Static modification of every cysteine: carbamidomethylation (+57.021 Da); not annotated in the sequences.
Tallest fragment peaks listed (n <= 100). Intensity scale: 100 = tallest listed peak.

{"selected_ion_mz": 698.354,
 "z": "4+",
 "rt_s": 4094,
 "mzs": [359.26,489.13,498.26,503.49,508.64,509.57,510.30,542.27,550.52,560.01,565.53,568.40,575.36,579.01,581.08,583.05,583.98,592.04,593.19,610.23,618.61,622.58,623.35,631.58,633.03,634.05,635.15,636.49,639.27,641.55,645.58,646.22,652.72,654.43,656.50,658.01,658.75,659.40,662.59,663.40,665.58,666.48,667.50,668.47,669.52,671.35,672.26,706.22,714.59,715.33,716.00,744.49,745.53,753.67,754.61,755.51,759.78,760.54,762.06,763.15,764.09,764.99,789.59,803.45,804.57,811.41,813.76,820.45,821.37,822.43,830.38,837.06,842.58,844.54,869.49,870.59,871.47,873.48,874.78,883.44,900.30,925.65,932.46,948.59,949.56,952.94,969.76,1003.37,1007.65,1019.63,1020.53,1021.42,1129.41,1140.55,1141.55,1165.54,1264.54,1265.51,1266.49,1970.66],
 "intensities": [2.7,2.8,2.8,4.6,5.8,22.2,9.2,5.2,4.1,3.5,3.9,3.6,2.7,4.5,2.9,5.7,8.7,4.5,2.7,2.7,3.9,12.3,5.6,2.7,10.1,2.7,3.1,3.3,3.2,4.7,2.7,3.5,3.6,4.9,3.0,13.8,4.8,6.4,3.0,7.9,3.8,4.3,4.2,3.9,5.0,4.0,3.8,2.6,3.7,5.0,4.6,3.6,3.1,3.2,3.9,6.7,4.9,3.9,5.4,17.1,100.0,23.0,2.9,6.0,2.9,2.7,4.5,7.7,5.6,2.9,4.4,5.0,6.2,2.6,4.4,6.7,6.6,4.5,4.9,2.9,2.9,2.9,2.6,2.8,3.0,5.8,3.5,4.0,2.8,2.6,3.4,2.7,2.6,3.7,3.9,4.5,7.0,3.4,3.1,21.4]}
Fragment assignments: 844.54 -> y(8), 622.58 -> y(13)^2, 658.01 -> y(14)^2, 715.33 -> y(15)^2, 764.09 -> y(16)^2, 509.57 -> y(16)^3, 1165.54 -> b(10), 1264.54 -> b(11), 633.03 -> b(11)^2, 659.40 -> b(6)-H2O, 1265.51 -> b(11) iso1
Candidates:
  EK[+8.0142]PAQDPLYDVPNASGGQAGGPQR[+10.0083]PGR[+10.0083] [confident, 99%]
Chemical formula: C99[13C]18H184N28[15N]10O40
Calculated mass: 2789.3839 Da
Explained intensity: 31%
Bond coverage: 6 of 26
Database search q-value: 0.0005
From protein: Ras and Rab interactor 1 (RIN1, Q13671)
Position in protein: 28-54
Species: Homo sapiens
Residues whose order the peaks leave open: E1-D10, S15-A19, G20-R27

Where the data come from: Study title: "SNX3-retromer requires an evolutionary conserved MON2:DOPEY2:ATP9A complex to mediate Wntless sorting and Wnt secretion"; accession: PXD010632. organism=Homo sapiens. Experimental condition: strain: RPE-1; material: cell lysate; extract: GFP nanotrap immunoprecipitation; silac channels: GFP (light), GFP-SNX3 (medium), GFP-SNX12 (heavy). Protein digestion was performed with trypsin. Instrument: LTQ Orbitrap Velos (fragmentation by CID). The fragment scans are low resolution (about ±0.5 m/z).